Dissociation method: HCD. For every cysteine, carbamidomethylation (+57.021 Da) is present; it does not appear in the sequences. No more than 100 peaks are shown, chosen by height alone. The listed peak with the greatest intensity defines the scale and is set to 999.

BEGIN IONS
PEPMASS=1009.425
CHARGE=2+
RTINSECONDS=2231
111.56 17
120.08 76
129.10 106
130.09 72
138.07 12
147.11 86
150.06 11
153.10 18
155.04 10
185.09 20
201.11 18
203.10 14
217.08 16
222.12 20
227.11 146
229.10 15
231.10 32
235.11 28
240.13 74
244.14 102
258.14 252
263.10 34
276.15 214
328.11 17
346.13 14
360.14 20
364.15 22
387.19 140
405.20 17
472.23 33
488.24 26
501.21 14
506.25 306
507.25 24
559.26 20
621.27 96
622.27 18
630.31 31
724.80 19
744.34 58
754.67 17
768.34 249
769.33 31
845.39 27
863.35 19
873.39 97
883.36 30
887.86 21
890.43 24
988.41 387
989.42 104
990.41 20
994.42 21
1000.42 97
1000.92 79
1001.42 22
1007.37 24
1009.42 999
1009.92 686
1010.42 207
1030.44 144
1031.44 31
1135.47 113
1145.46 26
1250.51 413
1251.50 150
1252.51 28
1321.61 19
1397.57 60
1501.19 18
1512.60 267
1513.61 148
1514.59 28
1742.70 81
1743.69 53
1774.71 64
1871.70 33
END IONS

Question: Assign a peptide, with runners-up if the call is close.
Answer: SRPMSANEDFDFDTEEK
Match confidence: near certain

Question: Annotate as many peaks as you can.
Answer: 147.11: y1 | 276.15: y2 | 405.20: y3 | 506.25: y4 | 621.27: y5 | 768.34: y6 | 883.36: y7 | 1030.44: y8 | 1145.46: y9 | 1774.71: y15 | 887.86: y15^2 | 244.14: b2 | 472.23: b4 | 559.26: b5 | 630.31: b6 | 744.34: b7 | 873.39: b8 | 988.41: b9 | 1135.47: b10 | 1250.51: b11 | 1397.57: b12 | 1512.60: b13 | 1742.70: b15 | 129.10: y1-18 | 130.09: y1-17 | 258.14: y2-18 | 387.19: y3-18 | 488.24: y4-18 | 227.11: b2-17 | 863.35: b15-17^2 | 845.39: a8 | 1000.42: precursor-18^2 | 1009.42: precursor^2 | 201.11: int. PM-28 | 203.10: int. TE-28 | 217.08: int. DT | 229.10: int. PM | 231.10: int. TE | 235.11: int. DF-28 | 263.10: int. DF | 360.14: int. TEE | 364.15: int. FDT | 501.21: int. PMSAN | 120.08: immonium F | 507.25: y4 13C | 622.27: y5 13C | 989.42: b9 13C | 1000.92: precursor-18^2 13C | 1001.42: precursor-18^2 13C2 | 1009.92: precursor^2 13C | 1010.42: precursor^2 13C2 | 1031.44: y8 13C | 1251.50: b11 13C | 1252.51: b11 13C2 | 1513.61: b13 13C